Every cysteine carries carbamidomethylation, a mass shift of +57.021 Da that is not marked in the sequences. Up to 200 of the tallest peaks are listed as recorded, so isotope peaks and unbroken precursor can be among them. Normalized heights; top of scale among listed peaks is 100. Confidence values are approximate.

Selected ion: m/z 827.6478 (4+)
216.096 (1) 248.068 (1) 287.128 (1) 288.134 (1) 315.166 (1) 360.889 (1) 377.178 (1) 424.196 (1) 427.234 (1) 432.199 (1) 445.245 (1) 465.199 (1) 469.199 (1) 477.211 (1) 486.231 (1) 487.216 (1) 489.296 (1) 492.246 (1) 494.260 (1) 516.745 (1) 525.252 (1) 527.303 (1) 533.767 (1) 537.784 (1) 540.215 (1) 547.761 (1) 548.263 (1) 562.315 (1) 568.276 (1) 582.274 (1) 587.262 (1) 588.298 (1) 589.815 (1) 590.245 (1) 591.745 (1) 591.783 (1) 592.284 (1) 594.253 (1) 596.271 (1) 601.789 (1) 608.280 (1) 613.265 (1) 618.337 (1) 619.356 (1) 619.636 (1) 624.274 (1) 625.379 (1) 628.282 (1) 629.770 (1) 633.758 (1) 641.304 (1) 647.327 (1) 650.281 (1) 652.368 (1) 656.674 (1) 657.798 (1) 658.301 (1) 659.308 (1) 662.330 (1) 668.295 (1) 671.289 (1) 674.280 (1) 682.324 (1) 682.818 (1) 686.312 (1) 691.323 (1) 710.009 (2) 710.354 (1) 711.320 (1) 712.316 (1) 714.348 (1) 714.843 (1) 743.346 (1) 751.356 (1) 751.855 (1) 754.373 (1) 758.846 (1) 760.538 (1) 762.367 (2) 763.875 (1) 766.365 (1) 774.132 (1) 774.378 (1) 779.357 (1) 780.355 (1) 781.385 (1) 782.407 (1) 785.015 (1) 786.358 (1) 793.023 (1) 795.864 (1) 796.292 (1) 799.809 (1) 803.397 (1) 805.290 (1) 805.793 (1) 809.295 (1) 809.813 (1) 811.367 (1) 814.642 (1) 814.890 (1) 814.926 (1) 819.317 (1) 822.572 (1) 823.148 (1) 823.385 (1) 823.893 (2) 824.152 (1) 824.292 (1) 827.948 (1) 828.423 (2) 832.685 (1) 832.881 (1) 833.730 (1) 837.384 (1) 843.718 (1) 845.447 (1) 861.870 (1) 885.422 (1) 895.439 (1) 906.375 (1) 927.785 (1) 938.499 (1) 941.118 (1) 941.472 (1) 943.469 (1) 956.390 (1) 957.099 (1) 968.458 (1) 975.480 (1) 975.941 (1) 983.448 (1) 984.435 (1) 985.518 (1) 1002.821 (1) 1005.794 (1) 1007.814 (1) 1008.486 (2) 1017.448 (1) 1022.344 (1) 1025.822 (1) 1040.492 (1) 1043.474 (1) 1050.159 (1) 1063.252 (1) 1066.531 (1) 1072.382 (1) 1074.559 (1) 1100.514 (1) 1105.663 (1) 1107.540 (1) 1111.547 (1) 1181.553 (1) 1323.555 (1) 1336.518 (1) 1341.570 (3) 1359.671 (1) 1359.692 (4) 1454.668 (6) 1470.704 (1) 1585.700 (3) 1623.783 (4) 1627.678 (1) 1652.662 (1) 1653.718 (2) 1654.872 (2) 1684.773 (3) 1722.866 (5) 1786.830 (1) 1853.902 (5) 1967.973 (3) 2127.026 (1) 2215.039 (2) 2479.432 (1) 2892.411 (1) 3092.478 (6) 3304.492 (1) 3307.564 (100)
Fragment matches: y4+ (489.296), y5+ +E (618.337), y9+ (1074.559), y9++ (537.784), y10++ +T (588.298), y12+ +PS (1359.692), y14+ +TY (1623.783), y15+ +V (1722.866), y16+ +M (1853.902), y18+ +CI (2127.026), y19++ +S (1107.540), y23+++ (895.439), y24+++ +H (941.118), y25+ +A (2892.411), y26+++ +E (1007.814), y27+ +A (3092.478), b2+ +SQ (216.096), b5+ +AEA (487.216), b6+ +H (624.274), b10++ (547.761), b11+ +S (1181.553), b12+ +C (1341.570), b12++ (671.289), b13+ +I (1454.668), b14+ +M (1585.700), b15+ +V (1684.773), y14-H2O++ (803.397), y17-NH3++ (975.480), b5-H2O+ (469.199), b11-H2O++ (582.274), b12-H2O+ (1323.555), p-H2O++++ (823.148), p-NH3++++ (823.385), p+ (3307.564), int NLS (315.166), int IMVT (445.245)
Candidate: SQAEAHKDNLSCIMVTYPSTHGVYEQTIK 0.90
Mods: only the fixed ones | Mass error: -0.9 ppm | Matched intensity: 65% | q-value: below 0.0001 | Neutral mass: 3306.562 Da

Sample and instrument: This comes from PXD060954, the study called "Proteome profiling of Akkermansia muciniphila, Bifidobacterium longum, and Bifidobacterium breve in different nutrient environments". Origin (species): Akkermansia muciniphila ATCC BAA-835. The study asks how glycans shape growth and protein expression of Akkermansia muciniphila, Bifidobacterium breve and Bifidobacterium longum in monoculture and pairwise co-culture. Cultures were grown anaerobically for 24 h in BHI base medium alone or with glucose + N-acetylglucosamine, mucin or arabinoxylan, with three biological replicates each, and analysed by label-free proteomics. The sample: strain: ATCC BAA-835; treatment: monoculture; medium: BHI base medium; material: cell pellet; time: 24 h. Proteins were digested with trypsin. These spectra were measured on timsTOF Pro.